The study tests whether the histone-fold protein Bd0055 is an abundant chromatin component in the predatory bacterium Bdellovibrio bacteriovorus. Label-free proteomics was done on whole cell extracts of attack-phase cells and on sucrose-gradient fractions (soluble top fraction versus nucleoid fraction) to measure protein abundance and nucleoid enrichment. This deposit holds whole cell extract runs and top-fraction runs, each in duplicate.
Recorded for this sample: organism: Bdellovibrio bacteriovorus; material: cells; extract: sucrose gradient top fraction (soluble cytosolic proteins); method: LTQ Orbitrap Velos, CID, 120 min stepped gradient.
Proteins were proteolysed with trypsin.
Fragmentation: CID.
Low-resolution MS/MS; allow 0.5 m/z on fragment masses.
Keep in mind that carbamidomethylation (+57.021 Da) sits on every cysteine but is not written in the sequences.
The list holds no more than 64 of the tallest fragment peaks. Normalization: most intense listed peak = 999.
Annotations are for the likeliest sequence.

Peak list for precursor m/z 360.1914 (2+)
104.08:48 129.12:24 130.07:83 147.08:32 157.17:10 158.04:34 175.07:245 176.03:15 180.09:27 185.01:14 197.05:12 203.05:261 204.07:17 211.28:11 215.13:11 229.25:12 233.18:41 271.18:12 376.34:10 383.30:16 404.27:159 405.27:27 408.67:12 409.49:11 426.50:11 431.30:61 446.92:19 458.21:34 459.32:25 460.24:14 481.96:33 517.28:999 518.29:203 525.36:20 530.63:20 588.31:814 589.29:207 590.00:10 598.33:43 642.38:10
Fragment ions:
129.12  y1-H2O
130.07  y1-NH3
147.08  y1
175.07  a2
203.05  b2
404.27  y4
405.27  y4 iso1
431.30  b4
517.28  y5
518.29  y5 iso1
588.31  y6
589.29  y6 iso1
Candidate: MAIDAAK
How sure: 99%
Modifications: none
Chemical formula: C30H54N8O10S
Monoisotopic mass: 718.3684 Da
Explained intensity: 85%
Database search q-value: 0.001
Protein match: Probable transcriptional regulatory protein Bd1964 (Bd1964, P62033)